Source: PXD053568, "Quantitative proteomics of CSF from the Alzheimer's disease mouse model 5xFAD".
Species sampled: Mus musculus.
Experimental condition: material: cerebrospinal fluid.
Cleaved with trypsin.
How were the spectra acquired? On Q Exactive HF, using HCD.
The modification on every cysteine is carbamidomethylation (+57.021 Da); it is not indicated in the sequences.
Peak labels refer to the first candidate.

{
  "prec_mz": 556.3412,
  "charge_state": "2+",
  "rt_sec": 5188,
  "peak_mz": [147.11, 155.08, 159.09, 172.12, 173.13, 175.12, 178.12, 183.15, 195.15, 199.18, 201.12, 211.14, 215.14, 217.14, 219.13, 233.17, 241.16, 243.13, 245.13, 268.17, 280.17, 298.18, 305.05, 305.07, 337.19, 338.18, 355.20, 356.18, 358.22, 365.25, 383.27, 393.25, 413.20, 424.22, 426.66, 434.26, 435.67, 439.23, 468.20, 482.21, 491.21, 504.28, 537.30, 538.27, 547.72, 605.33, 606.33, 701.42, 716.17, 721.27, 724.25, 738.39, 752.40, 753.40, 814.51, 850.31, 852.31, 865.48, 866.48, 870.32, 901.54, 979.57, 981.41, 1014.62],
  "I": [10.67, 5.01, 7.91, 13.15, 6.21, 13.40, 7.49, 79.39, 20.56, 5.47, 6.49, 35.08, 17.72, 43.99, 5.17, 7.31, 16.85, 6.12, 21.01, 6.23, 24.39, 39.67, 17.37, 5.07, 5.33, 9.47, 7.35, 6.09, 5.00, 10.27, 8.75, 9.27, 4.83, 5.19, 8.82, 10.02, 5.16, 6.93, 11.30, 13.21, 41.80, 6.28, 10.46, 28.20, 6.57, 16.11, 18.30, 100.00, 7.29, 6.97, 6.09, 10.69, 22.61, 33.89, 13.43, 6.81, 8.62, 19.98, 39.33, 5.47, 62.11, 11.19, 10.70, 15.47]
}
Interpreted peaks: {"y_1": 147.11, "a_2": 183.15, "b_2": 211.14, "internal-LPG": 268.17, "b_3-H2O": 280.17, "b_3": 298.18, "internal-SLPG": 355.20, "b_4-H2O": 393.25, "y_4": 434.26, "y_7": 701.42, "y_8": 814.51, "y_9": 901.54, "y_10": 1014.62}
Call: PLSLPGISSIK
Match probability: 99%
Other contenders: n/a
Chemical formula: C51H90N12O15; Share of listed intensity explained: 39%; Species: Mus musculus; Measured neutral mass: 1110.668 Da; Order not fixed by the main ion series: P5-I7, S8-I10